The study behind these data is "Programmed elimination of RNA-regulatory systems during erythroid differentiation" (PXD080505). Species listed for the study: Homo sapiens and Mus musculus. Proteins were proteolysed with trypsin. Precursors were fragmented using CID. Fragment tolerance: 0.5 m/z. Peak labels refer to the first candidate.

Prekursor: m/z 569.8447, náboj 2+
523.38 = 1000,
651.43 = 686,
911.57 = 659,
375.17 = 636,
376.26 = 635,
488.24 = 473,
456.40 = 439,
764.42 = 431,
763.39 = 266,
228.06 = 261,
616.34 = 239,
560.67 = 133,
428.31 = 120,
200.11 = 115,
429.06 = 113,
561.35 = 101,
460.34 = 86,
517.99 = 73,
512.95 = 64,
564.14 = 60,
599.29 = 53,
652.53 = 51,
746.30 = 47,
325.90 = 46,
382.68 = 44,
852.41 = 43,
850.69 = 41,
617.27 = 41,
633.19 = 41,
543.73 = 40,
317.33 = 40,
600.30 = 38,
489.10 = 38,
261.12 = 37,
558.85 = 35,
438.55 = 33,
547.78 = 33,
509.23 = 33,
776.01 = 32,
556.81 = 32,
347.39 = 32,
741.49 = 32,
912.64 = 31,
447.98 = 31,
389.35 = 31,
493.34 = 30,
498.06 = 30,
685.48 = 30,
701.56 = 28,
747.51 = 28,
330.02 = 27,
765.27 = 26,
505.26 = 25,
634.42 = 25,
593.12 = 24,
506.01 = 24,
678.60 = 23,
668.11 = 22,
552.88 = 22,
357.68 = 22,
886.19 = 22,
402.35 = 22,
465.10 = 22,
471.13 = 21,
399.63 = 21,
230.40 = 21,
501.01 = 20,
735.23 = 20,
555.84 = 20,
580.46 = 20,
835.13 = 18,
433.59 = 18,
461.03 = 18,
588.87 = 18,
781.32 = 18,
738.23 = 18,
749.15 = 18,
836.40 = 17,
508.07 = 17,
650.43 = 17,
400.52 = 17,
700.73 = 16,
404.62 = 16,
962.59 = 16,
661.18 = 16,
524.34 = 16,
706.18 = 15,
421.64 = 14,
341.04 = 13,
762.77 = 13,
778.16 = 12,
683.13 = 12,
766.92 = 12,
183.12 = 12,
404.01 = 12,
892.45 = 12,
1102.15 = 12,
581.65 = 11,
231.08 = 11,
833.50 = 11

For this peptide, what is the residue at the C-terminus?
Lysine, i.e. K.

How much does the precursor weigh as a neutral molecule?
Taking the proton mass 1.00728 off the m/z and then multiplying by 2 gives 1137.675 Da.

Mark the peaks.
376.26 is y1 | 523.38 is y2 | 651.43 is y3 | 764.42 is y4 | 911.57 is y5 | 456.40 is y5²⁺ | 228.06 is b2 | 375.17 is b3 | 488.24 is b4 | 616.34 is b5 | 763.39 is b6 | 599.29 is b5-NH3 | 746.30 is b6-NH3 | 200.11 is a2 | 460.34 is a4 | 560.67 is precursor-H2O²⁺ | 489.10 is b4+i | 524.34 is y2+i | 617.27 is b5+i | 652.53 is y3+i | 765.27 is y4+i | 912.64 is y5+i

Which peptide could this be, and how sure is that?
NIFLQFK[TMT6plex] - 0.99

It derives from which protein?
Double-stranded RNA-specific adenosine deaminase (Adar, Q99MU3, Mus musculus), residues 1109 to 1115.